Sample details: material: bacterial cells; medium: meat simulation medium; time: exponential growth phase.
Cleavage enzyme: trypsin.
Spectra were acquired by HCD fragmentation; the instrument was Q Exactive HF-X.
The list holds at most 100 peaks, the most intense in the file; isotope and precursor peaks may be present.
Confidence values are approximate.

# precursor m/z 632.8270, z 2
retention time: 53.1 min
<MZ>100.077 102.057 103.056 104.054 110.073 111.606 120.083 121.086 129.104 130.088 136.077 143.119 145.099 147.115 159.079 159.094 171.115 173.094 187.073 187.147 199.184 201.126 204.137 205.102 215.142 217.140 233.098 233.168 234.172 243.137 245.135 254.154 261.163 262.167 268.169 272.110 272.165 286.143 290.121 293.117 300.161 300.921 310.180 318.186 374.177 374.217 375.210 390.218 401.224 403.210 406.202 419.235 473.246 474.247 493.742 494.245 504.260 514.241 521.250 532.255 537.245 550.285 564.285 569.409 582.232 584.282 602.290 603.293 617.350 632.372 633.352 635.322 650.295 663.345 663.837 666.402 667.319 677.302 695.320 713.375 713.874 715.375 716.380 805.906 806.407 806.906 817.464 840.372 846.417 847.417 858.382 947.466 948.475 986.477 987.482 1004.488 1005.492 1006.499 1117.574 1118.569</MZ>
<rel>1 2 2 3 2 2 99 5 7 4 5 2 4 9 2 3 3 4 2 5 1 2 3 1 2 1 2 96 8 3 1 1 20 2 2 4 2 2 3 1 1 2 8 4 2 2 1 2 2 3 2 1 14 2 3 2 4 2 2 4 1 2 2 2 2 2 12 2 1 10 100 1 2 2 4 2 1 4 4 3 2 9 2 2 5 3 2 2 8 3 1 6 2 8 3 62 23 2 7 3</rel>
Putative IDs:
- FLGTMIEYYK	99%
Chemical formula: C61H89N11O16S | Monoisotopic mass: 1263.6209 Da | Precursor mass error: +14.6 ppm | Bond coverage: 9 of 9 | Order not fixed by the main ion series: none
Marked peaks:
102.057: imm E
104.054: imm M
120.083: imm F
121.086: imm F isotope
129.104: y1-H2O
130.088: y1-NH3
136.077: imm Y
143.119: int. LG-CO
147.115: y1
159.079: int. GT
171.115: int. LG
205.102: int. TM-CO
215.142: int. IE-CO
217.140: int. MI-CO
233.098: int. TM
233.168: a2
234.172: a2 isotope
243.137: int. IE
245.135: int. MI
254.154: int. LGT-H2O
261.163: b2
262.167: b2 isotope
272.110: int. GTM-H2O
272.165: int. LGT
290.121: int. GTM
293.117: int. EY
310.180: y2
318.186: b3
374.177: int. MIE
401.224: b4-H2O
406.202: int. IEY
419.235: b4
473.246: y3
474.247: y3 isotope
493.742: y8-H2O^2
494.245: y8-H2O^2 isotope
537.245: int. MIEY
550.285: y9-H2O^2
584.282: y4-H2O
602.290: y4
603.293: y4 isotope
715.375: y5
716.380: y5 isotope
846.417: y6
847.417: y6 isotope
947.466: y7
948.475: y7 isotope
986.477: y8-H2O
987.482: y8-H2O isotope
1004.488: y8
1005.492: y8 isotope
1006.499: y8 2nd isotope
1117.574: y9
1118.569: y9 isotope